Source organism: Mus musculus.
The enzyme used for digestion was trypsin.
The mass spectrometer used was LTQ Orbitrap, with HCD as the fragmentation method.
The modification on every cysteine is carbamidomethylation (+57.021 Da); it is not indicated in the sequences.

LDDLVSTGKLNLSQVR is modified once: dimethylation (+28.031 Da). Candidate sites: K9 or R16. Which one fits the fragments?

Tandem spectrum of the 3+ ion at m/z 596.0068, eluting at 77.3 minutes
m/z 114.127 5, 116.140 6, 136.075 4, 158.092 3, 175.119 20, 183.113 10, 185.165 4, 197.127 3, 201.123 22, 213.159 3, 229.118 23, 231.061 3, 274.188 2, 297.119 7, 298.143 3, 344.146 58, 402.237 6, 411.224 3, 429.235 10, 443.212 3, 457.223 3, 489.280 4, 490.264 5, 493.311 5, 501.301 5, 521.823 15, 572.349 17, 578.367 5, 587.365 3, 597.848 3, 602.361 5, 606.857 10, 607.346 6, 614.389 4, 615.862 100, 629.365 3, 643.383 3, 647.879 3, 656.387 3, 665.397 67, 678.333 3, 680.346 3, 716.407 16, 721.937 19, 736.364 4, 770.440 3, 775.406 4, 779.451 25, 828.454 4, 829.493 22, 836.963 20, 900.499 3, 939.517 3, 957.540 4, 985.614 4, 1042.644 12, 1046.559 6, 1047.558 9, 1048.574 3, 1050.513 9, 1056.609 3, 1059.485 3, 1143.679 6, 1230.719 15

Site: K9. Peptide: LDDLVSTGK[Dimethyl]LNLSQVR. y_1 at 175.119, y_6 at 716.407 and y_7 at 829.493 can be explained by K9 but not by R16.

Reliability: 0.90
Ion assignments:
158.09	y_1-NH3
175.12	y_1
185.17	internal LV-CO
201.12	a_2
213.16	internal LV
229.12	b_2
231.06	internal DD
274.19	y_2
344.15	b_3
402.24	internal STGK[Dimethyl]
429.24	a_4
443.21	internal DDLV
457.22	b_4
489.28	y_4
493.31	y_8++
521.82	y_9++
572.35	y_10++
602.36	y_5
606.86	y_11-H2O++
607.35	y_11-NH3++
615.86	y_11++
656.39	y_12-H2O++
665.40	y_12++
716.41	y_6
721.94	y_13++
770.44	y_14-H2O++
779.45	y_14++
828.45	y_15-NH3++
829.49	y_7
836.96	y_15++
939.52	b_9-H2O
985.61	y_8
1042.64	y_9
1143.68	y_10
1230.72	y_11